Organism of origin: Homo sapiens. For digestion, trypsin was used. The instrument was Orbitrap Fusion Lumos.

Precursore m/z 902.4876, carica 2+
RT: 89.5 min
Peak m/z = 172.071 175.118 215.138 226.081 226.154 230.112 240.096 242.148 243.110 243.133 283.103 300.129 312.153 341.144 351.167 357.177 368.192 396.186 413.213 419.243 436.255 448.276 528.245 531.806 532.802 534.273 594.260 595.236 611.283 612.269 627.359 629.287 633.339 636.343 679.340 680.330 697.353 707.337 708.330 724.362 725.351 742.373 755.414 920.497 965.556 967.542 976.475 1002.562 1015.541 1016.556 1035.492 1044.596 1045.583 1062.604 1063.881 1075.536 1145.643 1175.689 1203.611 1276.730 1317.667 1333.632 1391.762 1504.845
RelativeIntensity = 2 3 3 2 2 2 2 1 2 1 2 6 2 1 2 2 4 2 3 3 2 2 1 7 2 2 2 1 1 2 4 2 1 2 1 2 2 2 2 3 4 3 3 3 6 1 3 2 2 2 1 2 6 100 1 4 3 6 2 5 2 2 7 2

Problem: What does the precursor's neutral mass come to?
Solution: Multiplying (m/z − 1.00728) by 2 gives a neutral mass of 1802.961 Da.

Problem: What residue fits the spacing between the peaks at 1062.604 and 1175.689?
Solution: The separation is 113.085, consistent with leucine or isoleucine (L/I) at residue mass 113.084.

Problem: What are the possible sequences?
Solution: GNQLDTLPPLQGPGQLR (high)

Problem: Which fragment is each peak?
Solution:
* 175.118 = y1
* 627.359 = y6
* 755.414 = y7
* 965.556 = y9
* 1062.604 = y10
* 531.806 = y10^2
* 1175.689 = y11
* 1276.730 = y12
* 1391.762 = y13
* 1504.845 = y14
* 172.071 = b2
* 300.129 = b3
* 413.213 = b4
* 528.245 = b5
* 629.287 = b6
* 742.373 = b7
* 1045.583 = y10-17
* 283.103 = b3-17
* 396.186 = b4-17
* 611.283 = b6-18
* 724.362 = b7-18
* 725.351 = b7-17
* 215.138 = int(TL)
* 242.148 = int(QL)
* 243.110 = int(NQ)
* 357.177 = int(QLD)
* 436.255 = int(PPLQ)